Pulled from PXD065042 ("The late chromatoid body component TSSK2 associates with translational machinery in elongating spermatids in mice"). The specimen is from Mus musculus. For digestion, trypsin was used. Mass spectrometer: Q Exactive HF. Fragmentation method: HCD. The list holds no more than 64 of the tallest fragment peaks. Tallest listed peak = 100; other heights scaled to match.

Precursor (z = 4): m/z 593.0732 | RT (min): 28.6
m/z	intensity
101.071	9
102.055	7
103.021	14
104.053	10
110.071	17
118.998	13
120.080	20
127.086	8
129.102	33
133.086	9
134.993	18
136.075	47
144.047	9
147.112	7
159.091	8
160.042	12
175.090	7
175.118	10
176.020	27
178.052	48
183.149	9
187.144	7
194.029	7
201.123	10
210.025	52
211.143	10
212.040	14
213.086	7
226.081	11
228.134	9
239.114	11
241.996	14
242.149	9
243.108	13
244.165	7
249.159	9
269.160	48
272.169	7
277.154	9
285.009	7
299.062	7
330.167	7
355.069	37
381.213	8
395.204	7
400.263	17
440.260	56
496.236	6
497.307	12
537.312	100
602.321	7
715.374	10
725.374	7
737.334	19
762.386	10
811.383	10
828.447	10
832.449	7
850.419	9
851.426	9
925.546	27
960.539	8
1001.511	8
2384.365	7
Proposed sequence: AMTKDNNLLGKFDLTGIPPAPR (0.60)
Neutral mass: 2368.264 Da
Peak identities: imm M (104.05), imm F (120.08), a(2) (175.09), y(1) (175.12), y(5)++ (269.16), y(2) (272.17), int DLT (330.17), y(4) (440.26), y(5) (537.31), b(16)-H2O++ (851.43), b(9) (1001.51)